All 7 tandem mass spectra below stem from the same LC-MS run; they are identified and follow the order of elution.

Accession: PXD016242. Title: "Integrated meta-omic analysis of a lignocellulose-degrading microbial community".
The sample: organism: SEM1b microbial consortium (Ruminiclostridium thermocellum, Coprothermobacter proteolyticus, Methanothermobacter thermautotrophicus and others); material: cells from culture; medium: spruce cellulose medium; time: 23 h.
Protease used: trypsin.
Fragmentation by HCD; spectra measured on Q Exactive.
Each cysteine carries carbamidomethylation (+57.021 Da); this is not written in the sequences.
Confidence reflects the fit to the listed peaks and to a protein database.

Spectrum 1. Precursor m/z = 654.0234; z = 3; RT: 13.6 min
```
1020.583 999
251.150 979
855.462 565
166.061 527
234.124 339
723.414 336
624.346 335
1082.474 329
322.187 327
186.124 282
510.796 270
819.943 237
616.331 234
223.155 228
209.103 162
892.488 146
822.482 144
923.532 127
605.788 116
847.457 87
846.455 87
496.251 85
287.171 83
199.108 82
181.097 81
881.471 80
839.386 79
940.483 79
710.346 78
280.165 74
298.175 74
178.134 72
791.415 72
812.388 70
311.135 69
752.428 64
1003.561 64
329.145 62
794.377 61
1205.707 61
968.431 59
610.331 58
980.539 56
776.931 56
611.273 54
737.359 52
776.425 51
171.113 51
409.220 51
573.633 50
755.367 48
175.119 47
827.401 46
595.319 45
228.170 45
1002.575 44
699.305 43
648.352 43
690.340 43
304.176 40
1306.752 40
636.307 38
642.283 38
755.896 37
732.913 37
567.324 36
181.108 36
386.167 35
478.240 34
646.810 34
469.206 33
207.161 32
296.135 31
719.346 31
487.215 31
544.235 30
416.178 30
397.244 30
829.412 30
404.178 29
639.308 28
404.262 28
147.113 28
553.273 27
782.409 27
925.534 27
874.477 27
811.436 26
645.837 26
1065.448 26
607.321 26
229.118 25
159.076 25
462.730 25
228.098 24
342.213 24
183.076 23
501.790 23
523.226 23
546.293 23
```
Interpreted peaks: {"y9": 1020.583, "b2": 251.150, "y17(2+)": 855.462, "y6": 723.414, "y5": 624.346, "b3": 322.187, "int. GK": 186.124, "y9(2+)": 510.796, "y16(2+)": 819.943, "y18(3+)": 616.331, "a2": 223.155, "int. HA": 209.103, "y7": 822.482, "y8": 923.532, "y17-H2O(2+)": 846.455, "b5": 496.251, "int. TGK": 287.171, "int. PT": 199.108, "int. PT-H2O": 181.097, "b10": 940.483, "int. PTV-H2O": 280.165, "int. PTV": 298.175, "b9": 812.388, "y9-NH3": 1003.561, "b9-H2O": 794.377, "y11": 1205.707, "b13-H2O(2+)": 610.331, "precursor(2+)": 980.539, "y15(2+) 13C": 776.931, "b8-H2O": 737.359, "y15(2+)": 776.425, "int. PT-CO": 171.113, "b4": 409.220, "b8": 755.367, "y9-H2O": 1002.575, "precursor-NH3(3+)": 648.352, "b3-H2O": 304.176, "y12": 1306.752, "b7-H2O": 636.307, "y14(2+)": 732.913, "y4": 567.324, "int. HA-CO": 181.108, "b5-H2O": 478.240, "int. HAS": 296.135, "int. PTVV": 397.244, "y3": 404.262, "y1": 147.113, "b6": 553.273, "y16-NH3(2+)": 811.436, "y5-NH3": 607.321, "int. AS": 159.076, "y9-H2O(2+)": 501.790}
Candidate: IHASSGTTGKPTVVGYTRK
Reliability: almost certain

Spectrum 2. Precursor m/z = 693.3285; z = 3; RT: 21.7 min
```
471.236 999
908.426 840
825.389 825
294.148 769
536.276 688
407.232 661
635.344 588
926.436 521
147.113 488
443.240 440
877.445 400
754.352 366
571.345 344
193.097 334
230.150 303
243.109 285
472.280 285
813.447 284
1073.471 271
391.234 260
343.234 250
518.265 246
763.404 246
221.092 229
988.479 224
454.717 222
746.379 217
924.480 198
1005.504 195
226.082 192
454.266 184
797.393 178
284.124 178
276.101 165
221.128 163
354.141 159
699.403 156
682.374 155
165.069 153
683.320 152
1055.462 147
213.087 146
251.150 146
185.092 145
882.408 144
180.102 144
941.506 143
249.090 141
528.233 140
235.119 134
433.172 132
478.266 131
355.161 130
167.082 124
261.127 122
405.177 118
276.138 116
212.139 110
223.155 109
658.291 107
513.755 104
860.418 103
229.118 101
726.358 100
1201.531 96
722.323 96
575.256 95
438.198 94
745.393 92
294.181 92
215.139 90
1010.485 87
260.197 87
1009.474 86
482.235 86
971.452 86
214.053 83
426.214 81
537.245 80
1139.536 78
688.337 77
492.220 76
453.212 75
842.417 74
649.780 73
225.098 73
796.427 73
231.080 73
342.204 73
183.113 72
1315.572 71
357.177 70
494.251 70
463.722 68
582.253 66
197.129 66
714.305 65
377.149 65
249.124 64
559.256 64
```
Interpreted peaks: {"b4": 471.236, "b9-H2O": 908.426, "b8": 825.389, "y2": 294.148, "y4": 536.276, "y3": 407.232, "y5": 635.344, "b9": 926.436, "y1": 147.113, "a4": 443.240, "y7": 877.445, "b7": 754.352, "y5-CH4SO": 571.345, "a2": 193.097, "y2-CH4SO": 230.150, "int. QN": 243.109, "y4-CH4SO": 472.280, "y7-CH4SO": 813.447, "b10": 1073.471, "y3-CH4SO": 343.234, "y4-H2O": 518.265, "y6": 763.404, "b2": 221.092, "y8-NH3": 988.479, "b9-H2O(2+)": 454.717, "y6-NH3": 746.379, "y8": 1005.504, "a8": 797.393, "int. PDA": 284.124, "int. M[Oxidation]Q": 276.101, "y6-CH4SO": 699.403, "b6": 683.320, "b10-H2O": 1055.462, "int. PD": 213.087, "int. IH": 251.150, "int. PD-CO": 185.092, "y8-CH4SO": 941.506, "int. TM[Oxidation]": 249.090, "b10-H2O(2+)": 528.233, "int. HP": 235.119, "int. PDAA": 355.161, "int. LM[Oxidation]": 261.127, "y2-H2O": 276.138, "int. IH-CO": 223.155, "b12(2+)": 658.291, "y7-NH3": 860.418, "int. VE": 229.118, "a7": 726.358, "b11": 1201.531, "b13(2+)": 722.323, "y6-H2O": 745.393, "b10-CH4SO 13C": 1010.485, "b10-CH4SO": 1009.474, "b10(2+)": 537.245, "b12-NH3(2+)": 649.780, "int. TM[Oxidation]-H2O": 231.080, "int. VEL": 342.204, "b12": 1315.572, "int. QVE": 357.177, "y8-H2O(2+)": 494.251, "b9(2+)": 463.722, "int. TM[Oxidation]Q": 377.149}
Candidate: GYIHPDAATM[Oxidation]QNQVELM[Oxidation]K
Reliability: almost certain

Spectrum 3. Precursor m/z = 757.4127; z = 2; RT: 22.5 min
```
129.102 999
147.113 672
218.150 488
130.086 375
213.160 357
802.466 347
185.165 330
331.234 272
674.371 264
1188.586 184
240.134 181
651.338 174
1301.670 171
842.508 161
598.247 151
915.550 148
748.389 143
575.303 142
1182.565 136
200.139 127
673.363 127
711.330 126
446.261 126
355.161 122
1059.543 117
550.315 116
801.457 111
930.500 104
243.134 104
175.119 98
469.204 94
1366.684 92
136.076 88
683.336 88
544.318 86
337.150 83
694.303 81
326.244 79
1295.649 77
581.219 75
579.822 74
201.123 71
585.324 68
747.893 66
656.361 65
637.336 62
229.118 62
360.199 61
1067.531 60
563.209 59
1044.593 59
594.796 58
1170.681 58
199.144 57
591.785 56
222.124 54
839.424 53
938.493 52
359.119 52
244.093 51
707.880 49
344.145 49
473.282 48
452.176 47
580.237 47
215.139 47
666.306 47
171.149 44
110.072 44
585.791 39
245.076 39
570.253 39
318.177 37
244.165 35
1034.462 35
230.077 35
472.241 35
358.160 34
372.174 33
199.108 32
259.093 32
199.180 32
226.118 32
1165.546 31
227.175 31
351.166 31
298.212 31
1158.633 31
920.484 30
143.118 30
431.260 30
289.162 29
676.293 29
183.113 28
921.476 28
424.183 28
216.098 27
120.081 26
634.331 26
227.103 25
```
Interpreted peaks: {"b2": 213.160, "a2": 185.165, "y10": 1188.586, "y11(2+)": 651.338, "y11": 1301.670, "y6": 673.363, "y9": 1059.543, "y7": 801.457, "y8": 930.500, "y1": 175.119, "y5": 544.318, "b3": 326.244, "y3": 360.199, "y10(2+)": 594.796, "y12(2+)": 707.880, "y4": 473.282, "y10-H2O(2+)": 585.791, "int. IEE": 372.174, "y2": 289.162}
Candidate: VIIEEEKEALANR
Reliability: almost certain

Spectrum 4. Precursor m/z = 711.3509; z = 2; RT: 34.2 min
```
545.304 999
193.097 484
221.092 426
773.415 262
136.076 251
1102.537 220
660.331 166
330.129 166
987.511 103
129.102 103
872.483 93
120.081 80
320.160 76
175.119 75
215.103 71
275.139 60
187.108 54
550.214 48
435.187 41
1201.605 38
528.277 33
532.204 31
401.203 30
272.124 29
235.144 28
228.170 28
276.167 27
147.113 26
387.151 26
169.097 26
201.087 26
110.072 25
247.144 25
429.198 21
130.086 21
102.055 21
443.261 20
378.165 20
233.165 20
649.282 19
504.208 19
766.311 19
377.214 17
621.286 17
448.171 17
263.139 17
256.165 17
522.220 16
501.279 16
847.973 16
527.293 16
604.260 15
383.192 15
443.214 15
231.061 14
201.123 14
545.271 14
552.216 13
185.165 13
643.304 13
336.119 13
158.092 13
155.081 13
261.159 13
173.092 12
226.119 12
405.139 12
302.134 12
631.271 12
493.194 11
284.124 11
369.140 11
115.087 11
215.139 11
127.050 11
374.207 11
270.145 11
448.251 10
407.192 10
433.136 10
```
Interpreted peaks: {"y5": 545.304, "a2": 193.097, "b2": 221.092, "y7": 773.415, "imm(Y)": 136.076, "y10": 1102.537, "y6": 660.331, "int. VDD": 330.129, "y9": 987.511, "y8": 872.483, "b3": 320.160, "y1": 175.119, "int. VD": 215.103, "int. VD-CO": 187.108, "b5": 550.214, "b4": 435.187, "y11": 1201.605, "y5-NH3": 528.277, "b5-H2O": 532.204, "int. YV-CO": 235.144, "y2": 276.167, "int. PA": 169.097, "int. VDDV": 429.198, "int. YVD": 378.165, "b6": 649.282, "y3": 377.214, "a6": 621.286, "int. YV": 263.139, "a5": 522.220, "y5-H2O": 527.293, "int. DDVI": 443.214, "int. DD": 231.061, "y6-NH3": 643.304, "y1-NH3": 158.092, "int. AT-H2O": 155.081, "int. AT": 173.092, "b6-H2O": 631.271, "int. YVDD": 493.194, "int. DPA": 284.124, "int. PAT": 270.145, "y4": 448.251, "a4": 407.192}
Candidate: GYVDDVIDPATTR
Reliability: almost certain

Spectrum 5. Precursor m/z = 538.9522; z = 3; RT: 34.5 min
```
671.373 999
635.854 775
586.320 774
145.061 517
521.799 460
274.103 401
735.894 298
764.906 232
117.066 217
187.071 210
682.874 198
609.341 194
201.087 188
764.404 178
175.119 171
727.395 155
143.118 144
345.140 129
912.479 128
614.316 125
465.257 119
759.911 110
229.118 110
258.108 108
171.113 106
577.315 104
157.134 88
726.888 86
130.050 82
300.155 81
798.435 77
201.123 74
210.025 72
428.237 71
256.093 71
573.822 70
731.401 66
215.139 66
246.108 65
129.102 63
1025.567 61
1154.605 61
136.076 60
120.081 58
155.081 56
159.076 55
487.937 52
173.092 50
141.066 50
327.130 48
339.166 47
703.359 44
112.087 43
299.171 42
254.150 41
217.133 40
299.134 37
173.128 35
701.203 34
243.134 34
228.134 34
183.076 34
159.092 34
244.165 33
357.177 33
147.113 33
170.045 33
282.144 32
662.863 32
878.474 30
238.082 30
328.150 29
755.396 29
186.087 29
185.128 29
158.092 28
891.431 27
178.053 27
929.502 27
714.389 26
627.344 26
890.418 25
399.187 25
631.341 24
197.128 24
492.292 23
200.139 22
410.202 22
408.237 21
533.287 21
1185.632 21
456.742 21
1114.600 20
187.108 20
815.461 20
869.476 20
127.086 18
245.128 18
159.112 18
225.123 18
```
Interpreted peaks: {"y11(2+)": 671.373, "y10(2+)": 635.854, "y9(2+)": 586.320, "b2": 145.061, "y8(2+)": 521.799, "b3": 274.103, "y12(2+)": 735.894, "y13(2+) 13C": 764.906, "a2": 117.066, "int. GE": 187.071, "int. EA": 201.087, "y13(2+)": 764.404, "y1": 175.119, "y5-NH3": 727.395, "int. AV-CO": 143.118, "b4": 345.140, "y7-NH3": 912.479, "y4-NH3": 614.316, "y7(2+)": 465.257, "int. VE": 229.118, "int. GEA": 258.108, "int. AV": 171.113, "y9-H2O(2+)": 577.315, "int. AL-CO": 157.134, "y12-H2O(2+)": 726.888, "int. EAV": 300.155, "y6-NH3": 798.435, "int. VE-CO": 201.123, "y3-NH3": 428.237, "b3-H2O": 256.093, "int. EL-CO": 215.139, "a3": 246.108, "y8-NH3": 1025.567, "y9-NH3": 1154.605, "int. GE-CO": 159.076, "int. EA-CO": 173.092, "b4-H2O": 327.130, "int. ELN-H2O": 339.166, "imm(R-NH3)": 112.087, "int. LNA": 299.171, "int. EL": 243.134, "int. LN": 228.134, "int. EA-H2O": 183.076, "imm(W)": 159.092, "int. ELN": 357.177, "int. EAV-H2O": 282.144, "y11-NH3(2+)": 662.863, "y13-H2O(2+)": 755.396, "int. NA": 186.087, "int. AL": 185.128, "y1-NH3": 158.092, "y7": 929.502, "y10-NH3(2+)": 627.344, "y4": 631.341, "int. LN-CO": 200.139, "y6(2+)": 408.237, "y7-NH3(2+)": 456.742, "y6": 815.461, "int. EL-H2O": 225.123}
Candidate: SGEAVELNALWNRR
Reliability: almost certain

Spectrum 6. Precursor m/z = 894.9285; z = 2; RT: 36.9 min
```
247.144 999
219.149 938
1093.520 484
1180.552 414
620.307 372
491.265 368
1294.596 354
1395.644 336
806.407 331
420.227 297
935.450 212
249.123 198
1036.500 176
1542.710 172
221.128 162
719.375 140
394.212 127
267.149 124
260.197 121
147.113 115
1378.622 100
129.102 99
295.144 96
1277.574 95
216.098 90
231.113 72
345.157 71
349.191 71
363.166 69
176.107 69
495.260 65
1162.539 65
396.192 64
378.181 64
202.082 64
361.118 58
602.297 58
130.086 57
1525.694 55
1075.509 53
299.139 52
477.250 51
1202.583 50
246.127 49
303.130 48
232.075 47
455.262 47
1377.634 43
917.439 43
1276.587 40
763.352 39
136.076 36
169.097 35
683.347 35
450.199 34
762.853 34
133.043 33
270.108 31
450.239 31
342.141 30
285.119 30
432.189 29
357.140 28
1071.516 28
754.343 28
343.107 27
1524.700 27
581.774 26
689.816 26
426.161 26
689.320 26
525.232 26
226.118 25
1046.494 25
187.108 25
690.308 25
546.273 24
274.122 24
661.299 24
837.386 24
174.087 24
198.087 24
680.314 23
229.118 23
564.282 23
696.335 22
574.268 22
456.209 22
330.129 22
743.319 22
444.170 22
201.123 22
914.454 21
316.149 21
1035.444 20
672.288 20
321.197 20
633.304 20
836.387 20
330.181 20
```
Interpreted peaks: {"b2": 247.144, "a2": 219.149, "y10": 1093.520, "y11": 1180.552, "y5": 620.307, "y4": 491.265, "y12": 1294.596, "y13": 1395.644, "y7": 806.407, "y3": 420.227, "y8": 935.450, "int. FT": 249.123, "y9": 1036.500, "y14": 1542.710, "int. FT-CO": 221.128, "y6": 719.375, "b3": 394.212, "int. FF-CO": 267.149, "y2": 260.197, "y1": 147.113, "y13-NH3": 1378.622, "y1-H2O": 129.102, "int. FF": 295.144, "y12-NH3": 1277.574, "int. TN": 216.098, "int. FT-H2O": 231.113, "int. ACI": 345.157, "int. FTN": 363.166, "b4": 495.260, "y11-H2O": 1162.539, "int. FFT": 396.192, "int. FFT-H2O": 378.181, "int. NS": 202.082, "int. EAC": 361.118, "y5-H2O": 602.297, "y1-NH3": 130.086, "y14-NH3": 1525.694, "y10-H2O": 1075.509, "b4-H2O": 477.250, "int. CI-CO": 246.127, "int. TNS": 303.130, "int. AC": 232.075, "y13-H2O": 1377.634, "y8-H2O": 917.439, "y12-H2O": 1276.587, "y14-NH3(2+)": 763.352, "int. SV-H2O": 169.097, "int. FTNS": 450.199, "y14-H2O(2+)": 762.853, "imm(C(cam))": 133.043, "int. TNS-H2O": 285.119, "int. EAC-H2O": 343.107, "y14-H2O": 1524.700, "y11-H2O(2+)": 581.774, "y13-NH3(2+)": 689.816, "y13-H2O(2+)": 689.320, "int. SV": 187.108, "int. CI": 274.122, "int. NS-CO": 174.087, "int. TN-H2O": 198.087, "int. VE": 229.118, "b6": 696.335, "int. VE-CO": 201.123, "int. ESV": 316.149, "b8-H2O": 836.387}
Candidate: VFFTNSGTESVEACIK
Reliability: almost certain

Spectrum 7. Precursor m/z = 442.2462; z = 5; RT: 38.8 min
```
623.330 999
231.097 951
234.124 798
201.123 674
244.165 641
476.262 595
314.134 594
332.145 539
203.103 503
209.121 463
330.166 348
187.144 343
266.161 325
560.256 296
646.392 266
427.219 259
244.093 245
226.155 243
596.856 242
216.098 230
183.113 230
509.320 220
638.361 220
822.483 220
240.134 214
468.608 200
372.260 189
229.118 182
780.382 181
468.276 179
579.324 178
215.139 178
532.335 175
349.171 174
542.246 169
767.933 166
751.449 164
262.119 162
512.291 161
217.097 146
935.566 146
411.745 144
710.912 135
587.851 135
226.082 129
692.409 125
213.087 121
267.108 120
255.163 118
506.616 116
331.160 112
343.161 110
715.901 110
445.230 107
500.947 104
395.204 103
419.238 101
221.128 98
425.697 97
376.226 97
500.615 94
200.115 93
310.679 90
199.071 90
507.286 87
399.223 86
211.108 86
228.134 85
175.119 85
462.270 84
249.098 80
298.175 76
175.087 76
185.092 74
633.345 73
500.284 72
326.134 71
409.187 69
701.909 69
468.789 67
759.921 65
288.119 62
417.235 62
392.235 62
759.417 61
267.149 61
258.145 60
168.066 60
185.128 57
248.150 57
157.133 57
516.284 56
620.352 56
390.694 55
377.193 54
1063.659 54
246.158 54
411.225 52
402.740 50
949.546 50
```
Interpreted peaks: {"b2": 231.097, "int. ID-CO": 201.123, "y2": 244.165, "b3-H2O": 314.134, "b3": 332.145, "a2": 203.103, "int. TID": 330.166, "int. TI-CO": 187.144, "int. HK": 266.161, "b5": 560.256, "y11(2+)": 646.392, "b4-H2O": 427.219, "int. NE": 244.093, "y2-H2O": 226.155, "y10(2+)": 596.856, "int. NE-CO": 216.098, "y4": 509.320, "y5": 638.361, "y7": 822.483, "int. EK-H2O": 240.134, "y3": 372.260, "int. ID": 229.118, "int. TI": 215.139, "y9(2+)": 532.335, "b5-H2O": 542.246, "y13(2+)": 767.933, "y6": 751.449, "y13(3+)": 512.291, "y8": 935.566, "y7(2+)": 411.745, "y12(2+)": 710.912, "y10-H2O(2+)": 587.851, "int. NE-H2O": 226.082, "b2-H2O": 213.087, "int. EH": 267.108, "y4(2+)": 255.163, "int. DLN": 343.161, "b4": 445.230, "int. EHK": 395.204, "y6(2+)": 376.226, "y5-H2O(2+)": 310.679, "int. LN": 228.134, "int. EH-H2O": 249.098, "y12-H2O(2+)": 701.909, "y13-NH3(2+) 13C": 759.921, "a4": 417.235, "y13-NH3(2+)": 759.417, "int. EK": 258.145, "int. LA": 185.128, "int. LA-CO": 157.133, "y5-H2O": 620.352, "int. EHK-H2O": 377.193, "y9": 1063.659, "y7-H2O(2+)": 402.740}
Candidate: TETIDLNEVEKLALEHKPK
Reliability: almost certain